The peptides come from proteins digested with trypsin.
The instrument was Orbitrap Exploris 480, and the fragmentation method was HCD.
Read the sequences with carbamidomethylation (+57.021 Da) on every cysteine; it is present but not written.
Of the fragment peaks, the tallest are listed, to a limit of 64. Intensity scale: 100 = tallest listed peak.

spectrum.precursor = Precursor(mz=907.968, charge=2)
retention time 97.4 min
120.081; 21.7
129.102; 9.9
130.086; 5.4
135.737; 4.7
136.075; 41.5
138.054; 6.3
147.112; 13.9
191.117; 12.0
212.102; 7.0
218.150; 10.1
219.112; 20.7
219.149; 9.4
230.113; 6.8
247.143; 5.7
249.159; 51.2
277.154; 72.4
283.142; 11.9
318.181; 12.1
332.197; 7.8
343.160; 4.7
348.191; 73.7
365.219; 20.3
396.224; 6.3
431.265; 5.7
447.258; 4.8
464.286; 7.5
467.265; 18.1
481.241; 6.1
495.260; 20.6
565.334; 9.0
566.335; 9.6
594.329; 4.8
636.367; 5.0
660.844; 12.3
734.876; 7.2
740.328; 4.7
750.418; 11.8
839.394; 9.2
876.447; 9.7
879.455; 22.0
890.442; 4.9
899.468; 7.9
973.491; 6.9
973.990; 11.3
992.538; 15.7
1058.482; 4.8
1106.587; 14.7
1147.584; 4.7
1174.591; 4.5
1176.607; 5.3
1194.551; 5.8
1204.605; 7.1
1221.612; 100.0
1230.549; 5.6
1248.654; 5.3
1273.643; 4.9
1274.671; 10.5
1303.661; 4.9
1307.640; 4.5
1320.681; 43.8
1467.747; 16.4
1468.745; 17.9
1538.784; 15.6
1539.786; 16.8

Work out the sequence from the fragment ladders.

At charge 2+, a precursor m/z of 907.968 gives a neutral mass of 1813.921 Da.

The y series is read from the C-terminus and starts from water plus a proton (19.018):
y1 147.112: +128.094 = K
y2 218.150: +71.038 = A
y3 365.219: +147.069 = F
y4 464.286: +99.067 = V
y5 565.334: +101.048 = T
y6 636.367: +71.033 = A
y7 750.418: +114.051 = N
y8 879.455: +129.037 = E
y9 992.538: +113.083 = L/I
y10 1106.587: +114.049 = N
y11 1221.612: +115.025 = perhaps D
y12 1320.681: +99.069 = V
y13 1467.747: +147.066 = F
y14 1538.784: +71.037 = A
Step from the last y ion to MH+: 276.14 = a gap that could be L/I + Y

b fragments, read from the N-terminus, starting with one proton (1.007):
b2 277.154: +276.147 = a gap that could be L/I + Y
b3 348.191: +71.037 = A
b4 495.260: +147.069 = F
b5 594.329: +99.069 = V

The steps fix [276.147]AFV[115.025]NLENATVFAK, where a mass stands for residues that they leave open. Read L as L or I.

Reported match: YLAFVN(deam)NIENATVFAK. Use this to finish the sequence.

- YL: calculated 276.147, observed 276.147
- N(deam): calculated 115.027, observed 115.025
The whole peptide comes to 1813.925 Da, against 1813.921 measured.

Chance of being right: 95%
Other candidates: YLAFVNN(deam)IENATVFAK (confidence 5%)
Peaks accounted for under the best match:
y1: 147.112
y2: 218.150
y3: 365.219
y4: 464.286
y5: 565.334
y6: 636.367
y7: 750.418
y8: 879.455
y9: 992.538
y10: 1106.587
y11: 1221.612
y12: 1320.681
y12^2+: 660.844
y13: 1467.747
y14: 1538.784
b2: 277.154
b3: 348.191
b4: 495.260
b5: 594.329
y1-H2O: 129.102
y1-NH3: 130.086
y4-NH3: 447.258
y12-NH3: 1303.661
a2: 249.159
a4: 467.265
a5: 566.335
internal-AF-CO: 191.117
internal-AF: 219.112
internal-FV-CO: 219.149
internal-FV: 247.143
internal-AFV: 318.181
internal-LAF: 332.197
internal-N(deam)NI: 343.160
internal-LAFV: 431.265
imm(F): 120.081
imm(Y): 136.075
y13 M+1: 1468.745
y14 M+1: 1539.786